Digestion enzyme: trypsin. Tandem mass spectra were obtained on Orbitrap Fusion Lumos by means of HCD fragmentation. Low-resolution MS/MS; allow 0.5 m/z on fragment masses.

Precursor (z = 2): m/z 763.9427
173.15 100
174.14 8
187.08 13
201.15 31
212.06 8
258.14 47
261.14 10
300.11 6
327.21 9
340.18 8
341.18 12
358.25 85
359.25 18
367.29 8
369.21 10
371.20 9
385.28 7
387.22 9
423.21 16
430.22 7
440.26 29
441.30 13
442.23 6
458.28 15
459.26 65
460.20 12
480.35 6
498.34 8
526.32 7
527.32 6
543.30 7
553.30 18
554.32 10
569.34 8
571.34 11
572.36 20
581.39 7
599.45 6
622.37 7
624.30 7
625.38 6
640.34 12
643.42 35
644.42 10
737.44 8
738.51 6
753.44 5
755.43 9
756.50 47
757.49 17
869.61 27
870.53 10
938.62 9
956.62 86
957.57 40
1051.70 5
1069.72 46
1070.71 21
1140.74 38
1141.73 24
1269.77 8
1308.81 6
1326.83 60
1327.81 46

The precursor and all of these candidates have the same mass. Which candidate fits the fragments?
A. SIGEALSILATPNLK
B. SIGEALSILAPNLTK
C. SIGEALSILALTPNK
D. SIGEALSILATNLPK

The answer is C. b and y ions that find a matching peak: 14 for A, 14 for B, 17 for C and 14 for D.

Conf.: 99%
Fragment matches: 261.14 y2; 358.25 y3; 459.26 y4; 572.36 y5; 643.42 y6; 756.50 y7; 869.61 y8; 956.62 y9; 1069.72 y10; 1140.74 y11; 1269.77 y12; 1326.83 y13; 201.15 b2; 258.14 b3; 387.22 b4; 458.28 b5; 571.34 b6; 340.18 y3-H2O; 341.18 y3-NH3; 938.62 y9-H2O; 1051.70 y10-H2O; 1308.81 y13-H2O; 369.21 b4-H2O; 440.26 b5-H2O; 553.30 b6-H2O; 640.34 b7-H2O; 753.44 b8-H2O; 173.15 a2; 430.22 a5; 543.30 a6; 460.20 y4 iso1; 644.42 y6 iso1; 757.49 y7 iso1; 870.53 y8 iso1; 957.57 y9 iso1; 1070.71 y10 iso1; 1141.73 y11 iso1; 1327.81 y13 iso1